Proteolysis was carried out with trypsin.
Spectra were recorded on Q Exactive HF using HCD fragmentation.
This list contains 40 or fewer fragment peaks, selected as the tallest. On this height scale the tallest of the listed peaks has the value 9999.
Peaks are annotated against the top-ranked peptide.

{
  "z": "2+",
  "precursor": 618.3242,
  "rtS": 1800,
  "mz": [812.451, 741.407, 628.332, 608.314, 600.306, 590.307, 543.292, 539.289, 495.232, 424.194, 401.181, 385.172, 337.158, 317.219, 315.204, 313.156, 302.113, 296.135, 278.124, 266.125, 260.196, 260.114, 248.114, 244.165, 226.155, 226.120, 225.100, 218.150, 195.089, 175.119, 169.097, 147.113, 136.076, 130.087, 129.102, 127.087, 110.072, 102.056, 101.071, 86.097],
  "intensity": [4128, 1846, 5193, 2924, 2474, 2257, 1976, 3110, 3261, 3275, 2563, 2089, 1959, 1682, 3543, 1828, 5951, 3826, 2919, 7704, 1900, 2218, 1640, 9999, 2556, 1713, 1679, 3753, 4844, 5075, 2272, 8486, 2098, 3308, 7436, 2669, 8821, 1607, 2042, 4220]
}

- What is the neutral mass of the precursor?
  First m/z − 1.00728, then × 2: 1234.634 Da.

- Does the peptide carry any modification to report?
  No, nothing to report.

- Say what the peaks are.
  {"y1 +K": 147.113, "y2 +P": 244.165, "y3 +A": 315.204, "y6 +PTD": 628.332, "y7 +L": 741.407, "y8 +A": 812.451, "y10^2+ +HQ": 539.289, "b3 +ASH": 296.135, "b4 +Q": 424.194, "b5 +A": 495.232, "b6 +L": 608.314, "y1-H2O": 129.102, "y1-NH3": 130.087, "y2-H2O": 226.155, "b3-H2O": 278.124, "b6-H2O": 590.307, "internal AP": 169.097, "internal SH": 225.100, "internal HQ": 266.125, "internal PTDA": 385.172, "immonium L/I": 86.097, "immonium Q": 101.071, "immonium H": 110.072}

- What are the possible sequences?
  #1 ASHQALPTDAPK: firm, 99%